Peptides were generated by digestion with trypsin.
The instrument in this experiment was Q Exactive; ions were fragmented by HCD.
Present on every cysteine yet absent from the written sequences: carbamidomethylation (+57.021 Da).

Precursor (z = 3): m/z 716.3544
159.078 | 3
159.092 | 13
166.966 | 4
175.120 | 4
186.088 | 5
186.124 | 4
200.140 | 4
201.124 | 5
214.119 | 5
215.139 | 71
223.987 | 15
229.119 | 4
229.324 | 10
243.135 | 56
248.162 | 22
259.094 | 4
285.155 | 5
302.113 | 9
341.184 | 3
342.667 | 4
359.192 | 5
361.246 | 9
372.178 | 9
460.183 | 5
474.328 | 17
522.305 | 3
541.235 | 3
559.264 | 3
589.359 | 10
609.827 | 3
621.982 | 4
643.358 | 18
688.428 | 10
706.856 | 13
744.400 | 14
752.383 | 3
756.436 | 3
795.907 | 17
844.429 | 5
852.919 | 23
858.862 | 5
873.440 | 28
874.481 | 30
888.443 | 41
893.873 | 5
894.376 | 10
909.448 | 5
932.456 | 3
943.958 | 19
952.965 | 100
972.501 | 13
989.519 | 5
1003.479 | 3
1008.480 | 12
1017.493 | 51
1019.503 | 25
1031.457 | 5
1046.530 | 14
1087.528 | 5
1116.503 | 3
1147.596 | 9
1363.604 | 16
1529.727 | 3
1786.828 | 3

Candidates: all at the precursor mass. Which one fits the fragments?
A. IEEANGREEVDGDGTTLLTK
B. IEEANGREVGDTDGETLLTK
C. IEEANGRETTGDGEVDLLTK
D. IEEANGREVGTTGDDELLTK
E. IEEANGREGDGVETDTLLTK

C

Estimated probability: 0.99
Fragment ions: 159.078 TG internal, 186.088 AN internal, 201.124 EV-CO internal, 215.139 a(2), 229.119 EV internal, 243.135 b(2), 248.162 y(2), 259.094 EE internal, 361.246 y(3), 372.178 b(3), 474.328 y(4), 589.359 y(5), 688.428 y(6), 752.383 b(7)-H2O, 795.907 y(15) 2+, 852.919 y(16) 2+, 874.481 y(8), 888.443 y(17) 2+, 943.958 y(18)-H2O 2+, 952.965 y(18) 2+, 972.501 y(9)-NH3, 989.519 y(9), 1008.480 y(19)-H2O 2+, 1017.493 y(19) 2+, 1046.530 y(10), 1147.596 y(11), 1786.828 b(17)